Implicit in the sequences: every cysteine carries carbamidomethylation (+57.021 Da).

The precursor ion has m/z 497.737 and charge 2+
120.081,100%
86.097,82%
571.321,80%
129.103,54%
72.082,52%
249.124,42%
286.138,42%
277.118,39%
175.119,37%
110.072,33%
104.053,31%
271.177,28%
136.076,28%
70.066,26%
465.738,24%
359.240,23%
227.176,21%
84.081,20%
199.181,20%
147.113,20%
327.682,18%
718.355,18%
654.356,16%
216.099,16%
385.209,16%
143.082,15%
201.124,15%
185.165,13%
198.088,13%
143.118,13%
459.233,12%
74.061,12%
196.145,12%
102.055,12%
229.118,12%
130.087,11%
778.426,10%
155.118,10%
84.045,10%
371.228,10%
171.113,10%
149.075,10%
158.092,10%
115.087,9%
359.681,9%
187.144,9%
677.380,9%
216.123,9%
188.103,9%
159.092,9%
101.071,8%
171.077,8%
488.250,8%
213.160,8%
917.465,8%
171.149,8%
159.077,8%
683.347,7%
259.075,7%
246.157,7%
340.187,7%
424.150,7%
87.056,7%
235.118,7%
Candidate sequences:
1. FEM[Oxidation]PDLAR (prob. 99%)
Chemical formula: C43H67N11O14S
Calculated monoisotopic mass: 993.4590 Da
Matched intensity: 49%
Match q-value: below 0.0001
Protein match: G-rich sequence factor 1 (Esi_0003_0002, D7FVS6)
Location: 256-263
Organism: Ectocarpus siliculosus
Stretches of unproven order: F1-E2, P4-D5
Ions assigned: 120.081 = imm(F), 86.097 = imm(L/I), 571.321 = y5, 249.124 = a2, 277.118 = b2, 175.119 = y1, 104.053 = imm(M), 70.066 = imm(P), 465.738 = precursor-CH4SO^2+, 359.240 = y3, 327.682 = y6-CH4SO^2+, 718.355 = y6, 654.356 = y6-CH4SO, 201.124 = DL-CO internal, 102.055 = imm(E), 229.118 = DL internal, 84.045 = imm(E-H2O), 158.092 = y1-NH3, 359.681 = y6^2+, 246.157 = y2, 424.150 = b3

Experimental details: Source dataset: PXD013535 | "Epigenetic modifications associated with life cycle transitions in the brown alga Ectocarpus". Sample species: Ectocarpus siliculosus. Conditions of this sample: strain: Ec32; material: histones from isolated nuclei; extract: acid-extracted histones, SDS-PAGE gel band, protease digest. For digestion, trypsin was used. The mass spectrometer used was Q Exactive HF-X, with HCD as the fragmentation method.